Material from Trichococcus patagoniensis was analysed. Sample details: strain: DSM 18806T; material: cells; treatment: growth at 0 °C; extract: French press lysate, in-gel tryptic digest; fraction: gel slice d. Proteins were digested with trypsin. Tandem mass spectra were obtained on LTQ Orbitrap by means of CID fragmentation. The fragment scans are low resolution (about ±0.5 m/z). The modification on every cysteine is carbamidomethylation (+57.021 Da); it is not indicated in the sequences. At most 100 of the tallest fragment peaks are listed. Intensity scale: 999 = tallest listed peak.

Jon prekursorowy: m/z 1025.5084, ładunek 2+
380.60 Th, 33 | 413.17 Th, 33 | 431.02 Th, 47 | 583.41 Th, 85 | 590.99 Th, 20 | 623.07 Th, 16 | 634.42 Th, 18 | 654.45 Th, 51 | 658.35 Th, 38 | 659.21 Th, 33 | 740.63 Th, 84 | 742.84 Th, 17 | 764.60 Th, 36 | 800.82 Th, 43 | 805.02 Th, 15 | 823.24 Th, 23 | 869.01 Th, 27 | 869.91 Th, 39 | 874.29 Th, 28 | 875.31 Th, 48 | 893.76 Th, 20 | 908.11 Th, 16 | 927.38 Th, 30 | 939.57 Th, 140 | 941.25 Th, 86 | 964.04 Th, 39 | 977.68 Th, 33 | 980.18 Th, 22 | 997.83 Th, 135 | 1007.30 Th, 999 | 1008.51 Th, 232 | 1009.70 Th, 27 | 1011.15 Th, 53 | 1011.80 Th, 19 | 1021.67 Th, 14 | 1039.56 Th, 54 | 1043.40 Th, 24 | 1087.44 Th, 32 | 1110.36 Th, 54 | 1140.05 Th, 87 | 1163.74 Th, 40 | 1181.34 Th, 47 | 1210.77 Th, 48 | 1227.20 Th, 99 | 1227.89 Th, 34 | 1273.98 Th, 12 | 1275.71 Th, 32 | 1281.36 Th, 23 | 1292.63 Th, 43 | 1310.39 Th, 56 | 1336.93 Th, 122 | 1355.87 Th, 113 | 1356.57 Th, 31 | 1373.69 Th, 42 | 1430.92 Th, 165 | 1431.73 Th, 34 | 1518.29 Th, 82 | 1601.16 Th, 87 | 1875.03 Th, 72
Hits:
* [Gln->pyro-Glu]-QVSTELVEAAESFGSTGAQR | 0.90
Modified residues: cyclisation to pyroglutamate on the N-terminus
Chemical formula: C86H136N24O34
Theoretical neutral mass: 2048.9651 Da
Precursor mass error: +18.1 ppm
Share of listed intensity explained: 14%
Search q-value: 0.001
Protein: Glycine betaine/proline transport system permease protein/glycine betaine/proline transport system substrate-binding protein (C8U37_11059, A0A2T5IJZ7)
Location: 183-202
Protein's organism: Trichococcus patagoniensis
Stretches of unproven order: Q1-V7, E11-S12, F13-S15, G17-R20
Matched peaks: 431.02 (y4); 823.24 (y8); 1110.36 (y11 +AES); 1181.34 (y12 +A); 590.99 (y12^2); 1310.39 (y13 +E); 1011.15 (b10); 1227.20 (b12 +ES); 1518.29 (b15 +FGS); 413.17 (y4-H2O); 623.07 (b6-H2O); 1356.57 (b13-H2O)